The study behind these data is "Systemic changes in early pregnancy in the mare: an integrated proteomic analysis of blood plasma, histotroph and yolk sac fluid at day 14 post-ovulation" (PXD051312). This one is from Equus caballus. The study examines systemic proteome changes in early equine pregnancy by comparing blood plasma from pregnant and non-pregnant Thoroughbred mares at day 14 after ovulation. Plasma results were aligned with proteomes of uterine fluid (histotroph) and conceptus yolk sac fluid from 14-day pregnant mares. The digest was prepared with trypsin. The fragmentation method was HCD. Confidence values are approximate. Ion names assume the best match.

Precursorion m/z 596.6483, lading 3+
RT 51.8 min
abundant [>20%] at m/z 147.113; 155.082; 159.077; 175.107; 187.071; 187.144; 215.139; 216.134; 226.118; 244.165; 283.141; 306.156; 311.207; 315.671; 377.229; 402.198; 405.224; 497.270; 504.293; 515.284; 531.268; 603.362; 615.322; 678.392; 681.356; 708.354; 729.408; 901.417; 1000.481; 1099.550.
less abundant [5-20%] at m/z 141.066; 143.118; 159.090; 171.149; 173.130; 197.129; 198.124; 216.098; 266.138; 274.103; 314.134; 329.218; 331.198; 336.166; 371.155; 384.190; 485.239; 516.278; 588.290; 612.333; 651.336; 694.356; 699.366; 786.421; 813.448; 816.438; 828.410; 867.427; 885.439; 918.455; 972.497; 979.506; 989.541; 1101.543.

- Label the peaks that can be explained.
  - 175.107: y2 +VG
- 678.392: y7
- 187.071: b2 +DA
- 274.103: b3 +S
- 402.198: b4 +K
- 515.284: b5 +L
- 612.333: b6 +P
- 699.366: b7 +S
- 828.410: b8 +E
- 885.439: b9 +G
- 708.354: b14++
- 384.190: b4-H2O
- 497.270: b5-H2O
- 681.356: b7-H2O
- 867.427: b9-H2O
- 159.077: a2
- 283.141: int GPQ
- 306.156: int PAH
- 311.207: int SKL-H2O
- 314.134: int PSE
- 329.218: int SKL
- 371.155: int PSEG
- 405.224: int PAHV
- 504.293: int PAHVV
- 531.268: int PQPAH
- 603.362: int PAHVVV

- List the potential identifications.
  1. DASKLPSEGPQPAHVVVG: 0.99

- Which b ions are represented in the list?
  b2, b3, b4, b5, b6, b7, b8, b9 and b14.